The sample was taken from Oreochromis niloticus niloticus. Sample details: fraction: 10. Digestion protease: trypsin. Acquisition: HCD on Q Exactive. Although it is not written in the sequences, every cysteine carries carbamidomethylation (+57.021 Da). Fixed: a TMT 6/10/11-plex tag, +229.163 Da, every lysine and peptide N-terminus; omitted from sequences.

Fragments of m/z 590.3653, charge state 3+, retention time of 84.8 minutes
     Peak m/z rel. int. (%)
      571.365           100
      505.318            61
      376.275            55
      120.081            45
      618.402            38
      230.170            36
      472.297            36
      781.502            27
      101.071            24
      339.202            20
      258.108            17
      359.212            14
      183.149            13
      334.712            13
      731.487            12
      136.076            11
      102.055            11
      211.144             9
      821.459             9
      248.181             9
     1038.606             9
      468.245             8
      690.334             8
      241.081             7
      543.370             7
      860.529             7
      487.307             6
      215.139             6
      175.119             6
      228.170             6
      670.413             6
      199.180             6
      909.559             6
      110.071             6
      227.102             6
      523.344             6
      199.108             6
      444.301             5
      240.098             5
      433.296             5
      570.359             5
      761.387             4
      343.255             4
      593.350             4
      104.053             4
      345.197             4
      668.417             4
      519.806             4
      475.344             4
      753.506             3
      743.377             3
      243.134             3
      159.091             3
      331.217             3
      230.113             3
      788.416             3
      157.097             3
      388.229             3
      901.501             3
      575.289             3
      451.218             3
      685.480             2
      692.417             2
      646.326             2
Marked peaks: 376.275 is y1 +K; 505.318 is y2 +E; 618.402 is y3 +I; 731.487 is y4 +L; 860.529 is y5 +E; 359.212 is b1 +E; 472.297 is b2 +L; 571.365 is b3 +V; 668.417 is b4 +P; 781.502 is b5 +L; 909.559 is b6 +Q; 1038.606 is b7 +E; 487.307 is y2-H2O; 331.217 is a1; 444.301 is a2; 543.370 is a3; 753.506 is a5; 183.149 is internal PL-CO; 211.144 is internal PL; 215.139 is internal EL-CO; 230.113 is internal QE-CO; 240.098 is internal QE-H2O; 243.134 is internal EL; 258.108 is internal QE; 339.202 is internal PLQ; 468.245 is internal PLQE; 101.071 is imm(Q); 102.055 is imm(E); 230.170 is whole tag
Putative peptide: ELVPLQELIEK
ID confidence: 99%
Calculated mass: 1768.0752 Da
Precursor error: -0.6 ppm
Share of listed intensity explained: 71%
Backbone bonds with an ion: 10 of 10
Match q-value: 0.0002
Protein: MOB kinase activator 1Bb (LOC100706667, A0A669EHB8)
Protein positions: 204-214
Protein's organism: Oreochromis niloticus
Measured neutral mass: 1768.074 Da
Order not fixed by the main ion series: none